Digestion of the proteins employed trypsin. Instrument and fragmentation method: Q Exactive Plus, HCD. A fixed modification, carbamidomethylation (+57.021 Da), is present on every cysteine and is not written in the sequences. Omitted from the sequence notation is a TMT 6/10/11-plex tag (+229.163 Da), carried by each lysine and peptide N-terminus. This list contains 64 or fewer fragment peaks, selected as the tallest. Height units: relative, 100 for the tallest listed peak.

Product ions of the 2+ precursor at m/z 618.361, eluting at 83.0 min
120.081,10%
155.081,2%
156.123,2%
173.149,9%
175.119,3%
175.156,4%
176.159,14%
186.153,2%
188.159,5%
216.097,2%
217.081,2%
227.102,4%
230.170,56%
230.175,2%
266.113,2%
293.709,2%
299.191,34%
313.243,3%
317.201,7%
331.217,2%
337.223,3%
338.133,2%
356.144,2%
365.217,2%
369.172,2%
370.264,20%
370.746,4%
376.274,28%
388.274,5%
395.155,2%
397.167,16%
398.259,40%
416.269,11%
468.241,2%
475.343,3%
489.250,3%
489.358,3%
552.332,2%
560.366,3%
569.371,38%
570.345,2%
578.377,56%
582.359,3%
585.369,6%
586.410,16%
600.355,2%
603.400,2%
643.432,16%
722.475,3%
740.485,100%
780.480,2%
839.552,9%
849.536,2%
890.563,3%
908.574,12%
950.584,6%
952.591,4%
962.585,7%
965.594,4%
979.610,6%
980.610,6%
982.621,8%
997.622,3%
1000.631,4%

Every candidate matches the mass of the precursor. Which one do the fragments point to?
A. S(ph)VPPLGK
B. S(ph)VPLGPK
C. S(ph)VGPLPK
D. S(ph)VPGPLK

S(ph)VPGPLK, choice D.

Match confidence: 0.99
Fragment matches:
155.081	PG internal
230.170	intact tag
365.217	PGPL internal
369.172	a1
370.746	y5(2+)
376.274	y1
397.167	b1
398.259	b2-H3PO4
468.241	a2
489.358	y2
552.332	b4-H3PO4
569.371	precursor-H3PO4(2+)
586.410	y3
643.432	y4
740.485	y5
839.552	y6